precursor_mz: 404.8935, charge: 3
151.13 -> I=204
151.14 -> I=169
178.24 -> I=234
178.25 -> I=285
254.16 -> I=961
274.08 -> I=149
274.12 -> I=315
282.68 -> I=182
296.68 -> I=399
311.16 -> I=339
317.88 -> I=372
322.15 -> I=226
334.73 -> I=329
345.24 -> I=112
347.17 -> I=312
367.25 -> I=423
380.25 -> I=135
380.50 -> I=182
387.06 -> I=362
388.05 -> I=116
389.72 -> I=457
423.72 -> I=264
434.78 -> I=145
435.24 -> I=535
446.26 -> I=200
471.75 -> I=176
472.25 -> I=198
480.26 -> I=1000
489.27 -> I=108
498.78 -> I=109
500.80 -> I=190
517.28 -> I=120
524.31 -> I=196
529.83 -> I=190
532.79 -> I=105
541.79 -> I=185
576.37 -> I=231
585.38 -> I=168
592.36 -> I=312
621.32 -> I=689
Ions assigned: y2 at 322.15 | y3 at 435.24 | y4 at 621.32 | y4(2+) at 311.16 | y6(2+) at 423.72 | y7(2+) at 480.26 | b2 at 254.16 | b3 at 367.25 | b5 at 592.36 | b5(2+) at 296.68 | b6(2+) at 389.72 | b7(2+) at 446.26 | b8(2+) at 524.31 | y7-17(2+) at 471.75 | y7-17(2+)+i at 472.25
Suggested sequence: RPIPQWIRM[Oxidation]
Assignment confidence: secure
Close rivals: -
Intensity explained: 56%
Backbone bonds with an ion: 6 of 8
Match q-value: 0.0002

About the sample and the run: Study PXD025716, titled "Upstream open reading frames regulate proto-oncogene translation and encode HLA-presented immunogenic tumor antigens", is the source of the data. Material from Homo sapiens was analysed. The sample: material: CD34-enriched hematopoietic progenitor cells from mobilized blood; clinical group: benign (no hematological malignancy); extract: HLA class I peptides (W6/32 immunoaffinity); method: nano-LC-MS/MS, Orbitrap Fusion Lumos, CID, positive. No enzymatic digestion preceded the measurement of these peptides. Frag. method: CID.